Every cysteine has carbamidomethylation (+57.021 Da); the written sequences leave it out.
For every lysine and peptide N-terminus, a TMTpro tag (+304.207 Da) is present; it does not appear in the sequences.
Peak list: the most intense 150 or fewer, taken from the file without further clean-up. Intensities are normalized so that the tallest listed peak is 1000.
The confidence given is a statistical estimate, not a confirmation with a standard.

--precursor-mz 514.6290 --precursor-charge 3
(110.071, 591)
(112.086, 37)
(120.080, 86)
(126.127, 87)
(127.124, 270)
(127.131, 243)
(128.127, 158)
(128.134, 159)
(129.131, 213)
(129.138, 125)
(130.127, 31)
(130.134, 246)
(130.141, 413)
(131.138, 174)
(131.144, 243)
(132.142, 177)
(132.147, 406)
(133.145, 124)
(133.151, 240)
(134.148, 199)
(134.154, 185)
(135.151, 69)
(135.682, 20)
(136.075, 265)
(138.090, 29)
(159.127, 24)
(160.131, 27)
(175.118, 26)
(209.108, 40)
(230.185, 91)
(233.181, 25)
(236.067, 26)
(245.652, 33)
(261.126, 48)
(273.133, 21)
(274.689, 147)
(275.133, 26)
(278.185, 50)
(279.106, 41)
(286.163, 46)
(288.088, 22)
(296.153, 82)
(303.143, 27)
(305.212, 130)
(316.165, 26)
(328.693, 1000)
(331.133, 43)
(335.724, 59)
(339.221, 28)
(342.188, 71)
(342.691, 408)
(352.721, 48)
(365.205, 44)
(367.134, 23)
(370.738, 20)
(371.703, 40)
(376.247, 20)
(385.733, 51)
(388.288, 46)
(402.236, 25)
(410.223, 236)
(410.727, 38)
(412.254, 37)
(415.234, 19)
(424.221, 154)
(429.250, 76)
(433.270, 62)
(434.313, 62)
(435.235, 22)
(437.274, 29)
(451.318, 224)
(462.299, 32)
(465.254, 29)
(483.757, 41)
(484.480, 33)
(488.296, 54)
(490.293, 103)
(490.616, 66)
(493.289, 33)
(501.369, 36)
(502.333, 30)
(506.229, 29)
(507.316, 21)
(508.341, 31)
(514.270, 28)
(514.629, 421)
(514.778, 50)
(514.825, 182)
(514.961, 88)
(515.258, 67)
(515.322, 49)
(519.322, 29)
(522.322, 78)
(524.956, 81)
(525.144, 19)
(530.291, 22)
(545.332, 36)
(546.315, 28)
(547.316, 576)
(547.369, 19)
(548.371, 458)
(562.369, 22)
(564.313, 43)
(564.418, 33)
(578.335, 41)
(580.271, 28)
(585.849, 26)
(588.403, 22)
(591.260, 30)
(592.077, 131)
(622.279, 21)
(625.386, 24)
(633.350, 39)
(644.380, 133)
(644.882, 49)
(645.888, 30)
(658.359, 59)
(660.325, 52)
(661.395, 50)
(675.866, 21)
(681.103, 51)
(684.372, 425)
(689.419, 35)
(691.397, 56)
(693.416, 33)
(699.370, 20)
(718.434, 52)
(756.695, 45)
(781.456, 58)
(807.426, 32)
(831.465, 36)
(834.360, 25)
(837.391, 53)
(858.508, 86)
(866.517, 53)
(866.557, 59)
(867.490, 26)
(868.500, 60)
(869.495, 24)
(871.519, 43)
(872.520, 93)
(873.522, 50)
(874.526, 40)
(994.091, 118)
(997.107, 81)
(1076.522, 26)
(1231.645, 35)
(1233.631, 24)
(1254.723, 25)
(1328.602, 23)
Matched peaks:
* 451.32 = y1 +K
* 548.37 = y2 +P
* 274.69 = y2^2
* 858.51 = y4 +YF
* 433.27 = b1 +Q
* 490.29 = b2 +G
* 547.32 = b3 +G
* 684.37 = b4 +H
* 342.69 = b4^2
* 424.22 = b5^2 +Y
* 530.29 = b3-17
* 462.30 = a2
* 519.32 = a3
* 514.63 = precursor^3
* 110.07 = Imm-H
* 120.08 = Imm-F
* 136.08 = Imm-Y
* 305.21 = intact tag
* 126.13 = reporter ion
* 127.12 = reporter ion
* 127.13 = reporter ion
* 128.13 = reporter ion
* 128.13 = reporter ion
* 129.13 = reporter ion
* 129.14 = reporter ion
* 130.13 = reporter ion
* 130.13 = reporter ion
* 130.14 = reporter ion
* 131.14 = reporter ion
* 131.14 = reporter ion
* 132.14 = reporter ion
* 132.15 = reporter ion
* 133.15 = reporter ion
* 133.15 = reporter ion
* 134.15 = reporter ion
* 134.15 = reporter ion
* 135.15 = reporter ion
* 514.96 = precursor^3 13C
Candidates:
  QGGHYFPK (prob. 0.99)
Calculated monoisotopic mass: 1540.8647 Da
Mass error: +0.3 ppm
Intensity explained: 57%
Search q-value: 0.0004
Observed mass: 1540.865 Da
Order not fixed by the main ion series: none

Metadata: Sampled organism(s): Homo sapiens. The sample: run type: fraction series; material: spinal cord tissue; extract: high-pH reversed-phase peptide fraction; fraction: 05. Proteolytic enzyme: trypsin. Acquisition details: instrument Orbitrap Astral, fragmentation HCD.